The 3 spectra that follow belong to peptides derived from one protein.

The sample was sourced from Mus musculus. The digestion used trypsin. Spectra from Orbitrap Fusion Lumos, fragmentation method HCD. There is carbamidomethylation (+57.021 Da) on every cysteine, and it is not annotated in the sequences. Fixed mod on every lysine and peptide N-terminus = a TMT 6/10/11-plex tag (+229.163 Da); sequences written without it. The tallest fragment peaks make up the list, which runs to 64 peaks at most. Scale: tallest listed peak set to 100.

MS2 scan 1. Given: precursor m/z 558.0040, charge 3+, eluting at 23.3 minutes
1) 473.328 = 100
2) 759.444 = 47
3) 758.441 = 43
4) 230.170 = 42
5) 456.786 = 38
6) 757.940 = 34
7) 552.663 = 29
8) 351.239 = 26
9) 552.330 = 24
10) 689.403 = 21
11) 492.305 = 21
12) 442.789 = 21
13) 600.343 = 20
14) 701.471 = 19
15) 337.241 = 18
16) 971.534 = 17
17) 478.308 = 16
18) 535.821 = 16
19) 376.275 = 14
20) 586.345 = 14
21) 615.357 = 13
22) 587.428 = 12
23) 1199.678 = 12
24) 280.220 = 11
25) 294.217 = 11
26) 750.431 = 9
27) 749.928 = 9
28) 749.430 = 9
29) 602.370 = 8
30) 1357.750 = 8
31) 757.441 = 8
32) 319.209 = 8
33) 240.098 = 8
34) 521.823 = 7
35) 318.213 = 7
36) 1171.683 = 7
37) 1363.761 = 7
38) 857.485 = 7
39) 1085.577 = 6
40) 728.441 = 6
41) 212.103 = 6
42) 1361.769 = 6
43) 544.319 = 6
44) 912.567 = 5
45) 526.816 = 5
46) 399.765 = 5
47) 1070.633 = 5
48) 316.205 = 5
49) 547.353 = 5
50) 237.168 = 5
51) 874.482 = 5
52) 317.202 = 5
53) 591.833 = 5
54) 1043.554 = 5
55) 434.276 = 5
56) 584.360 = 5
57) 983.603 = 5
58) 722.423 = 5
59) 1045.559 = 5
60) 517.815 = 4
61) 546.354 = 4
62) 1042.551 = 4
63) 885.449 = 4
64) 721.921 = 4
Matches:
1. KNPNASEPK | 99%
Fragment assignments: y(1) = 376.275; y(2) = 473.328; y(2)^2+ = 237.168; y(3) = 602.370; y(4) = 689.403; y(6) = 874.482; y(7) = 971.534; y(8) = 1085.577; b(1) = 587.428; b(1)^2+ = 294.217; b(2) = 701.471; b(2)^2+ = 351.239; b(3)^2+ = 399.765; b(4) = 912.567; b(4)^2+ = 456.786; b(5) = 983.603; b(5)^2+ = 492.305; b(6) = 1070.633; b(6)^2+ = 535.821; b(7) = 1199.678; b(7)^2+ = 600.343; y(3)-H2O = 584.360; b(6)-H2O^2+ = 526.816; b(7)-NH3^2+ = 591.833; a(7) = 1171.683; prec-NH3^3+ = 552.330; internal-NP = 212.103; tag ion = 230.170; prec-NH3^3+ M+1 = 552.663

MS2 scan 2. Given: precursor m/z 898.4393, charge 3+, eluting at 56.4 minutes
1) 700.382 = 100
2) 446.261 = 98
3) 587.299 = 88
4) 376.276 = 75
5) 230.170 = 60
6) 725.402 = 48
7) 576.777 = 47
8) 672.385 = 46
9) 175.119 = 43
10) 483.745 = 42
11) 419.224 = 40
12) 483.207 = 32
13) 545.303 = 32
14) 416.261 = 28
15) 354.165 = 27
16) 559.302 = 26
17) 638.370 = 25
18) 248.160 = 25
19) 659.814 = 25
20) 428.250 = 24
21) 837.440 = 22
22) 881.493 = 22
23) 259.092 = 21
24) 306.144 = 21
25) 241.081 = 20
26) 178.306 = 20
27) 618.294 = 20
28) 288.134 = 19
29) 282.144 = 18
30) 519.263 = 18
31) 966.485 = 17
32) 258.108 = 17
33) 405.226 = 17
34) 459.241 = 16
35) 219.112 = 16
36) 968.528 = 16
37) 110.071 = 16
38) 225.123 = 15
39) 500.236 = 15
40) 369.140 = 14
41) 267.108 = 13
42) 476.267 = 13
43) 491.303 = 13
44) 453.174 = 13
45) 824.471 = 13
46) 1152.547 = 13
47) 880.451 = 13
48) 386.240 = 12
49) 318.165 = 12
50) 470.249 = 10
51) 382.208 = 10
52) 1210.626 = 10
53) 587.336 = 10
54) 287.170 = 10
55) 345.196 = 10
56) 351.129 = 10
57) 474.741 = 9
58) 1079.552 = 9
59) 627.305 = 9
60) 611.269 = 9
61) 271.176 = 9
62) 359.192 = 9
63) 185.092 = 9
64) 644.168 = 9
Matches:
1. DNQIHEADTTENQSGVSFDK | 99%
Fragment assignments: y(1) = 376.276; y(2) = 491.303; y(3) = 638.370; y(4) = 725.402; y(5) = 824.471; y(6) = 881.493; y(7) = 968.528; y(9) = 1210.626; b(1) = 345.196; b(2) = 459.241; b(3) = 587.299; b(4) = 700.382; b(5) = 837.440; b(5)^2+ = 419.224; b(6) = 966.485; b(6)^2+ = 483.745; b(7)^2+ = 519.263; b(8) = 1152.547; b(8)^2+ = 576.777; b(9)^2+ = 627.305; y(8)-NH3 = 1079.552; b(6)-H2O^2+ = 474.741; b(9)-H2O^2+ = 618.294; a(3) = 559.302; a(4) = 672.385; internal-HE = 267.108; internal-HEAD = 453.174; immonium H = 110.071; tag ion = 230.170

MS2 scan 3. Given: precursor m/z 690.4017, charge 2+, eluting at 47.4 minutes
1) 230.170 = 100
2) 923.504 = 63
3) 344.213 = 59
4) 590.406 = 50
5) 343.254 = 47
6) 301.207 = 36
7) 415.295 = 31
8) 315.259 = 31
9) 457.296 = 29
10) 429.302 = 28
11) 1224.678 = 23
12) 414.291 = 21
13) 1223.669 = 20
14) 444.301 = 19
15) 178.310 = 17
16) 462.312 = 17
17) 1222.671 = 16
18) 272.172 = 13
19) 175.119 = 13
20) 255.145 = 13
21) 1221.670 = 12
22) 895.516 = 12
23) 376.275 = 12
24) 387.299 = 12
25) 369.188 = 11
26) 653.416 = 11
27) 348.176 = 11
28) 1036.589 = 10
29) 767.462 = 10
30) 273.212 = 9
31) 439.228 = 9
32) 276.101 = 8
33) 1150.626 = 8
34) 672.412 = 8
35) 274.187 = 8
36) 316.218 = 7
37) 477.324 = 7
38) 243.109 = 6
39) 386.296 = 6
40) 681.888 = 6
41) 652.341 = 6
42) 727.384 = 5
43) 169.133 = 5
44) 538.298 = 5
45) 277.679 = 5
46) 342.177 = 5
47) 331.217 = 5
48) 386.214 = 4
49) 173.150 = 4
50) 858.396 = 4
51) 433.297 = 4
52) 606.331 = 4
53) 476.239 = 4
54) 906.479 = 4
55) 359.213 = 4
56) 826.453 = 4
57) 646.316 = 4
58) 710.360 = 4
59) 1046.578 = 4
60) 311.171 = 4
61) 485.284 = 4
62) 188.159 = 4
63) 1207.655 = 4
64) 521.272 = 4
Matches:
1. NIPVNQVNPR | 99%
Fragment assignments: y(1) = 175.119; y(2) = 272.172; y(3) = 386.214; y(4) = 485.284; y(6) = 727.384; y(7) = 826.453; y(8) = 923.504; y(9) = 1036.589; b(1) = 344.213; b(2) = 457.296; b(4) = 653.416; b(5) = 767.462; b(6) = 895.516; y(2)-NH3 = 255.145; y(3)-NH3 = 369.188; y(6)-NH3 = 710.360; y(8)-NH3 = 906.479; a(1) = 316.218; a(2) = 429.302; prec-NH3^2+ = 681.888; internal-PVN = 311.171; internal-VNQ = 342.177; internal-PVNQ = 439.228; internal-PVNQV = 538.298; internal-PVNQVN = 652.341; tag ion = 230.170

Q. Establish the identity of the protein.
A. Sodium/potassium-transporting ATPase subunit alpha-1 (Atp1a1, Q8VDN2).

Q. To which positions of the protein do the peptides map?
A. DNQIHEADTTENQSGVSFDK (394-413), KNPNASEPK (494-502), NIPVNQVNPR (649-658).

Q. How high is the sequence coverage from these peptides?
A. 39 out of 1023 residues (4%).